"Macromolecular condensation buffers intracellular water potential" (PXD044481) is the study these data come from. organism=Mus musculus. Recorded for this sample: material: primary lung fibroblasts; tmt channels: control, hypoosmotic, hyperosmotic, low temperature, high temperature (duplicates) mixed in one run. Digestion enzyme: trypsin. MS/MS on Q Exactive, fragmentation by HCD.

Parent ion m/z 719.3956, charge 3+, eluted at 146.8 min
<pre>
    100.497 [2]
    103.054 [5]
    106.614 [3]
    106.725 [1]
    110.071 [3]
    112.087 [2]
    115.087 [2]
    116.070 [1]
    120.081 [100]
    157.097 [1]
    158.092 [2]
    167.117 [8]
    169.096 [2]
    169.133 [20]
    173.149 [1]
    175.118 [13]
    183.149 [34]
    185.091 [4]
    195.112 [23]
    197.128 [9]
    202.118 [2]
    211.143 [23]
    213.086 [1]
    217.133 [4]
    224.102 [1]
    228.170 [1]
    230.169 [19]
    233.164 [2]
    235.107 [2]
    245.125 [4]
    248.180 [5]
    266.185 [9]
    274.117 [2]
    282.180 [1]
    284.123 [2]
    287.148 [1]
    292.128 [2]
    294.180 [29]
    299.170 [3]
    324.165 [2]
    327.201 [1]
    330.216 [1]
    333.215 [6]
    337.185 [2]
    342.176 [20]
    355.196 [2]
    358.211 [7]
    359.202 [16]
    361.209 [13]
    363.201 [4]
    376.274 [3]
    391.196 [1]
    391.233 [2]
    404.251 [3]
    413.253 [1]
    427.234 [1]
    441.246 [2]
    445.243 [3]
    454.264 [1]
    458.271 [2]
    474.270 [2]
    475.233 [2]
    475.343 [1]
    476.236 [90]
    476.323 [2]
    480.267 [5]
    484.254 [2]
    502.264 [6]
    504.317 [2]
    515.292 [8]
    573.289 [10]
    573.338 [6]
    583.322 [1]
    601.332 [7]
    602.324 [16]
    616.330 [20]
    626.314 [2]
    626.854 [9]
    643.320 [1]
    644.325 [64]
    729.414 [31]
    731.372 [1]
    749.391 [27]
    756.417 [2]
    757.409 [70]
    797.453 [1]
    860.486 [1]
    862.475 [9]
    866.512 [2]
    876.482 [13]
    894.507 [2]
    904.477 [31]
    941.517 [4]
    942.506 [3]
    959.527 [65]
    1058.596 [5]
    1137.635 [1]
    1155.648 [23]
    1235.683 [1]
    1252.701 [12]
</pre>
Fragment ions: 175.118 = y1, 359.202 = y3, 458.271 = y4, 515.292 = y5, 602.324 = y6, 749.391 = y7, 862.475 = y8, 959.527 = y9, 480.267 = y9^2, 1058.596 = y10, 1155.648 = y11, 1252.701 = y12, 626.854 = y12^2, 361.209 = b1, 476.236 = b2, 573.289 = b3, 644.325 = b4, 757.409 = b5, 904.477 = b6, 158.092 = y1-NH3, 245.125 = y2-NH3, 342.176 = y3-NH3, 441.246 = y4-NH3, 941.517 = y9-H2O, 942.506 = y9-NH3, 1137.635 = y11-H2O, 1235.683 = y12-NH3, 626.314 = b4-H2O, 333.215 = a1, 616.330 = a4, 729.414 = a5, 876.482 = a6, 157.097 = internal GV, 167.117 = internal PP-CO, 169.096 = internal PA, 169.133 = internal PV-CO, 183.149 = internal PL-CO, 185.091 = internal PS, 195.112 = internal PP, 197.128 = internal PV, 211.143 = internal PL, 213.086 = internal DP, 235.107 = internal FS, 274.117 = internal FSG-H2O, 282.180 = internal PAL, 284.123 = internal DPA, 292.128 = internal FSG, 294.180 = internal PPV, 358.211 = internal LFP, 391.196 = internal FSGV, 391.233 = internal PPVP, 445.243 = internal PLFS, 502.264 = internal PLFSG, 504.317 = internal PPVPL, 601.332 = internal PLFSGV, 112.087 = Imm-R-NH3, 120.081 = Imm-F, 230.169 = tag ion
Ranking:
#1 (+229.16)-MDPALFPPVPLFSGVPSR, high
Formula: C99[13C]4H159N22[15N]O25S | Calculated monoisotopic mass: 2155.1703 Da | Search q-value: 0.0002 | Source protein: Mannosyl-oligosaccharide glucosidase (Mogs, Q80UM7) | Position in protein: 421-438 | Taxon: Mus musculus | Measured neutral mass: 2155.165 Da | Order not fixed by the main ion series: P16-S17